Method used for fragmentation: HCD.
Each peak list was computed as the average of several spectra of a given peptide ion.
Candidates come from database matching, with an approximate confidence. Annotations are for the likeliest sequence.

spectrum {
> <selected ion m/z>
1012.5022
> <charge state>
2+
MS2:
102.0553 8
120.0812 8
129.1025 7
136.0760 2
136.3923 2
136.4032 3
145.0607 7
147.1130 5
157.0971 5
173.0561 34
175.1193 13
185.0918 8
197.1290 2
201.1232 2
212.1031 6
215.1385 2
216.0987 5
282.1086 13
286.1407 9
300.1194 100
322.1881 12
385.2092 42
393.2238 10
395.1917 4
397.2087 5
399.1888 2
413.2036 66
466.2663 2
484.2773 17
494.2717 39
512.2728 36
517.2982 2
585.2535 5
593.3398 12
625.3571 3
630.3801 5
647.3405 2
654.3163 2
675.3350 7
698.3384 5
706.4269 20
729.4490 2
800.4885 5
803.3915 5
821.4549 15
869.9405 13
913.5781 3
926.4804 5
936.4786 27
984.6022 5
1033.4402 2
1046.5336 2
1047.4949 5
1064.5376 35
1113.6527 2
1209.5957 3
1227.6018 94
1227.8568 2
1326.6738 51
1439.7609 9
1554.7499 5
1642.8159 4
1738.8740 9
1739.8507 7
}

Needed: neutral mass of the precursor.
Take the m/z, subtract 1.00728, multiply what remains by 2, and you get 2022.990 Da.

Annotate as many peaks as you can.
175.1193 is y1, 322.1881 is y2, 393.2238 is y3, 494.2717 is y4, 593.3398 is y5, 706.4269 is y6, 821.4549 is y7, 936.4786 is y8, 1064.5376 is y9, 1227.6018 is y10, 1326.6738 is y11, 1439.7609 is y12, 1738.8740 is y15, 869.9405 is y15++, 926.4804 is y16++, 173.0561 is b1, 286.1407 is b2, 585.2535 is b5, 698.3384 is b6, 1046.5336 is y9-H2O, 1209.5957 is y10-H2O, 145.0607 is a1, 157.0971 is PS-CO internal, 185.0918 is PS internal, 201.1232 is VT internal, 282.1086 is PSD-H2O internal, 300.1194 is PSD internal, 413.2036 is IPSD internal, 512.2728 is PSDIV internal, 675.3350 is PSDIVY internal, 102.0553 is imm. E, 120.0812 is imm. F, 136.0760 is imm. Y, 1739.8507 is y15 iso1

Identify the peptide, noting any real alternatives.
[Carbamyl]-EIPSDIVYQDDLVTAFR
Match probability: 0.99
Could also be: none close

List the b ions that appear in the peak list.
b1, b2, b5 and b6.